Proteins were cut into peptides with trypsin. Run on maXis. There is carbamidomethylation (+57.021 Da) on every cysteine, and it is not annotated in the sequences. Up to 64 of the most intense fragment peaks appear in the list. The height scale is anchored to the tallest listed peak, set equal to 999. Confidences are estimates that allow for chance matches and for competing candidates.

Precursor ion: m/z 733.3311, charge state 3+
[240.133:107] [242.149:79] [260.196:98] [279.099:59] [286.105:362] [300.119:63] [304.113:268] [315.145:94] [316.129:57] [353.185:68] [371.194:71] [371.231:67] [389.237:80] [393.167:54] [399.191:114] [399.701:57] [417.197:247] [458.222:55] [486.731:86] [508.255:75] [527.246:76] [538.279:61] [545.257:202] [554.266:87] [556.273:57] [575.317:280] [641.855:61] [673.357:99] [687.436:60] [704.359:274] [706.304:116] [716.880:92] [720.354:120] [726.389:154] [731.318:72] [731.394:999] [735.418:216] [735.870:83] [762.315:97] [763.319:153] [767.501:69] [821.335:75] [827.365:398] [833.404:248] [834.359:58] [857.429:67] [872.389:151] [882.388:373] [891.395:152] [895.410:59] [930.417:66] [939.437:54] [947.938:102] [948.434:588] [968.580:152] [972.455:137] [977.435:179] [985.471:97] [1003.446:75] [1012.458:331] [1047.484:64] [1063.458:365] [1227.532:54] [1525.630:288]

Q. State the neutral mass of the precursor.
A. Take the m/z, subtract 1.00728, multiply what remains by 3, and you get 2196.971 Da.

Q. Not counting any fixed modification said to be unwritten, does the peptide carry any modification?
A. Negative.

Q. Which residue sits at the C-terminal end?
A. Lysine, written K.

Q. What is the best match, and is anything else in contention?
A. SSELQKPSDYDDEEWEIK (high, 99%)

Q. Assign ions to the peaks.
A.
  242.149 int LQ
  260.196 y2
  279.099 int DY
  286.105 b3-H2O
  300.119 int PSD
  304.113 b3
  316.129 int EW
  371.194 int ELQ
  371.231 y3-H2O
  389.237 y3
  399.191 b4-H2O
  417.197 b4
  458.222 int SELQ
  486.731 b9 2+
  527.246 b5-H2O
  545.257 b5
  575.317 y4
  673.357 b6
  704.359 y5
  763.319 y12 2+
  827.365 y13 2+
  833.404 y6
  857.429 b8
  882.388 y14-H2O 2+
  891.395 y14 2+
  930.417 y7-H2O
  947.938 y15 2+
  948.434 y7
  972.455 b9
  1003.446 y16-H2O 2+
  1012.458 y16 2+
  1063.458 y8
  1525.630 y12

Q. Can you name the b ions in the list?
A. b3, b4, b5, b6, b8 and b9.

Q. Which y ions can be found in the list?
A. y2, y3, y4, y5, y6, y7, y8, y12, y13, y14, y15 and y16.